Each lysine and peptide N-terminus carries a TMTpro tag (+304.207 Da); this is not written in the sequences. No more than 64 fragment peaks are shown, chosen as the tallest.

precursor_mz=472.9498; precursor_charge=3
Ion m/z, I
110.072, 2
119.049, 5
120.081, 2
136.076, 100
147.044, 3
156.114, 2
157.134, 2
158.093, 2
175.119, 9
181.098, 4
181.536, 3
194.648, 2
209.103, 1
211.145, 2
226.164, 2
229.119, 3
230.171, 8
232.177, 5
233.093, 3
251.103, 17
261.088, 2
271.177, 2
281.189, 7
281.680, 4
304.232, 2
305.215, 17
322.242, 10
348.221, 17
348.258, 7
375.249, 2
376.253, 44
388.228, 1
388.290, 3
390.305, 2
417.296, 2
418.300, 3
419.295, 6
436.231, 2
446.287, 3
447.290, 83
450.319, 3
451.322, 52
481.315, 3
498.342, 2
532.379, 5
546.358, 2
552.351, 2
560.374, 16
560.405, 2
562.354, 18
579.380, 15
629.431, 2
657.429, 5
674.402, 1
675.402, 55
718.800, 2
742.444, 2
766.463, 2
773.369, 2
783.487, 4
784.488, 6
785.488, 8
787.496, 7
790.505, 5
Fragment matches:
451.322,y1+
226.164,y1++
579.380,y2+
742.444,y3+
376.253,b1+
447.290,b2+
560.374,b3+
675.402,b4+
562.354,y2-NH3+
281.680,y2-NH3++
348.258,a1+
419.295,a2+
532.379,a3+
229.119,ID internal
136.076,imm(Y)
305.215,cleaved tag
Interpretation: AAIDYQK - 98%
PTMs: only the fixed ones
Formula: C52[13C]14H107N11[15N]4O18
Calculated mass: 1415.8270 Da
Precursor mass error: +0.4 ppm
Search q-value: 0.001
Protein: S-adenosylmethionine synthase isoform type-2 (Mat2a, Q3THS6)
Residues: 75-81
Protein's organism: Mus musculus
Observed mass: 1415.828 Da

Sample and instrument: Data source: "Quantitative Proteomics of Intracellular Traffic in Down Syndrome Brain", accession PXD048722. organism=Mus musculus. Sample conditions: strain: Ts65Dn x B6C3F1 offspring; material: cerebral cortex synaptic fraction; extract: Triton-insoluble synaptic fraction. The proteins had been digested by trypsin. The instrument in this experiment was Orbitrap Fusion.